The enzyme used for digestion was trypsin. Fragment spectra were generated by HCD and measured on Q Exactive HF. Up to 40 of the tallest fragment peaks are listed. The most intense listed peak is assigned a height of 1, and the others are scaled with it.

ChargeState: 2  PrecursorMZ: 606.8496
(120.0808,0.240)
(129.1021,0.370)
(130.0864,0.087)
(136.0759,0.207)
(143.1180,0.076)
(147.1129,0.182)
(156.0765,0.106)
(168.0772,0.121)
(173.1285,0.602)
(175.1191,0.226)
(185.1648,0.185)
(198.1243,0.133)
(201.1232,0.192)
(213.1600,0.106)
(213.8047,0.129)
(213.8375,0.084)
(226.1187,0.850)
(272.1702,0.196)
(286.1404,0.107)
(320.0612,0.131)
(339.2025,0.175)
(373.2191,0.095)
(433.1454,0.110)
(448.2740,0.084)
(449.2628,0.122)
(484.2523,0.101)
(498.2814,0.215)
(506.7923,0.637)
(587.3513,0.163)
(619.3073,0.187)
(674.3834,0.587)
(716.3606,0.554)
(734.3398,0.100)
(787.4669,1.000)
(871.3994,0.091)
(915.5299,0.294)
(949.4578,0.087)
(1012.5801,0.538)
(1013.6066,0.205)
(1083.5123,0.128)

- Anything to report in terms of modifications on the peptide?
  No, there is none to report.

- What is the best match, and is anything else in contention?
  TVPQLSTITPR
Est. probability: 0.99
Close rivals: none in contention

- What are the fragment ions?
  175.1191 = y1, 272.1702 = y2, 373.2191 = y3, 587.3513 = y5, 674.3834 = y6, 787.4669 = y7, 915.5299 = y8, 1012.5801 = y9, 506.7923 = y9 2+, 201.1232 = b2, 449.2628 = y8-H2O 2+, 498.2814 = y9-NH3 2+, 173.1285 = a2, 198.1243 = int(PQ-CO), 226.1187 = int(PQ), 339.2025 = int(PQL)

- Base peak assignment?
  m/z 787.4669 is identified as y7, representing the last 7 residues (LSTITPR), charge 1+.